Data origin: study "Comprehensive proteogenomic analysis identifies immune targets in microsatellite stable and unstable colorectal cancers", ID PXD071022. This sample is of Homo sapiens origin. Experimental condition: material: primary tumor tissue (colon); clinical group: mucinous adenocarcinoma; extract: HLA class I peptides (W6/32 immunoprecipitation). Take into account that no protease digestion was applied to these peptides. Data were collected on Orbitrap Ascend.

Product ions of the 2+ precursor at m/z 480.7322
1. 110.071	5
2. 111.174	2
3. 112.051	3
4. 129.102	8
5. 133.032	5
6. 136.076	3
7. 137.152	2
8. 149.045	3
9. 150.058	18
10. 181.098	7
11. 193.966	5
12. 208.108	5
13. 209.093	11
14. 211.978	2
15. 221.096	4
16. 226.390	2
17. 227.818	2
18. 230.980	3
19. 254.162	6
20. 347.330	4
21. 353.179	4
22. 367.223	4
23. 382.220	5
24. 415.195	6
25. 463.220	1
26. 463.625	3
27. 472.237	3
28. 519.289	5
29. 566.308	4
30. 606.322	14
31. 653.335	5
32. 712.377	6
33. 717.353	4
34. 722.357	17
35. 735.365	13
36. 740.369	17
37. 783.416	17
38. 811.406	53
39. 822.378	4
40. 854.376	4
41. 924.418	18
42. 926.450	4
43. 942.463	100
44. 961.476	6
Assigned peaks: y1 150.058; y2 221.096; b2 254.162; b3 382.220; b5 566.308; b6 653.335; b7 740.369; b8 811.406; b7-18 722.357; a7 712.377; a8 783.416
Possible peptides:
- RPQPSSSAM | almost certain, 99%
Mods: none
Chemical formula: C38H65N13O14S
Calculated monoisotopic mass: 959.4495 Da
Mass error: +0.4 ppm
Matched intensity: 36%
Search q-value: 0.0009
Protein: Dedicator of cytokinesis protein 4 (DOCK4, Q8N1I0)
Location: 896-904